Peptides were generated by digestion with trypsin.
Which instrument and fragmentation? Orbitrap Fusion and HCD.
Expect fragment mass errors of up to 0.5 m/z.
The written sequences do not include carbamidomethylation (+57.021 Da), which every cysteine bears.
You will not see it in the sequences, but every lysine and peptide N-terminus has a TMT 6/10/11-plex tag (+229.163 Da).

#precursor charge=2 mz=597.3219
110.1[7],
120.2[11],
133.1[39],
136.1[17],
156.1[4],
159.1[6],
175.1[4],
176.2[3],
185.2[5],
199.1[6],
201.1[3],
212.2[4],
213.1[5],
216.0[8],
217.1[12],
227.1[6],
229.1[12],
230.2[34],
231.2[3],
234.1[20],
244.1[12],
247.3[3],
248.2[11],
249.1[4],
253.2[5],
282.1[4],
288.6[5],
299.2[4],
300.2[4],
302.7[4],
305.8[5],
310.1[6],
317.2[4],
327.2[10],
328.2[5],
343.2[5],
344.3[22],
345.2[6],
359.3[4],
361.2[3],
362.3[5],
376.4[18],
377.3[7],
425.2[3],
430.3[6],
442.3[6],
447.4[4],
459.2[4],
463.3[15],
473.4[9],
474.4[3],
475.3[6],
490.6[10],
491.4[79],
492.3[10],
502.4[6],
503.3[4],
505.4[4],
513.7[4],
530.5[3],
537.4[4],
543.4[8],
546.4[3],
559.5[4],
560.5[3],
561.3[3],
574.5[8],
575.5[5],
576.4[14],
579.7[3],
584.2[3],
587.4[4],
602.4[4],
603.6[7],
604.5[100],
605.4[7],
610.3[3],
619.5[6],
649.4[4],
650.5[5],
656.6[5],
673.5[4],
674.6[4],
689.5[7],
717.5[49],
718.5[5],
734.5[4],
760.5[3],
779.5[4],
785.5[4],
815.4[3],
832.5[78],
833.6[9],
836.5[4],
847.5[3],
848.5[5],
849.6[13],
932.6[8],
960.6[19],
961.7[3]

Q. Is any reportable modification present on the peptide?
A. No modifications to list.

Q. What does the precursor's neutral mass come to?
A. The calculation (m/z − 1.00728) × 2 returns 1192.629 Da.

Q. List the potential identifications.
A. NFILDQTN
Estimated confidence: very high, 99%
Runners-up: none found

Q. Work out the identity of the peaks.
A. Imm-F at 120.2; y1 at 133.1; y2-NH3 at 217.1; y2 at 234.1; b1 at 344.3; y3 at 362.3; a2 at 463.3; b2-H2O at 473.4; b2 at 491.4; b2 isotope at 492.3; a3 at 576.4; b3-NH3 at 587.4; b3 at 604.5; b3 isotope at 605.4; b4 at 717.5; b4 isotope at 718.5; b5 at 832.5; b5 isotope at 833.6; b6 at 960.6; b6 isotope at 961.7

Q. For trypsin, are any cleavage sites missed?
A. There are none.

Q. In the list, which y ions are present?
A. y1, y2 and y3.